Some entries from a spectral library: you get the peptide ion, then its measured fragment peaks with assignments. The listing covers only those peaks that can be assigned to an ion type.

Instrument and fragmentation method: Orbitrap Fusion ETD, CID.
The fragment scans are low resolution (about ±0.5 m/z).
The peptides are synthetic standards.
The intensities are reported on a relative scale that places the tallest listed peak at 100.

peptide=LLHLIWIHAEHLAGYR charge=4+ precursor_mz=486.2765
	{199.07, 13} [a2]
	{227.14, 11} [b2]
	{364.16, 12} [b3]
	{395.14, 17} [y3]
	{466.28, 33} [y4]
	{527.29, 52} [y9²⁺]
	{572.81, 100} [y14³⁺]
	{676.97, 16} [y11²⁺]
	{682.51, 41} [b11²⁺]
	{776.41, 7} [b6]
Certainty: 0.99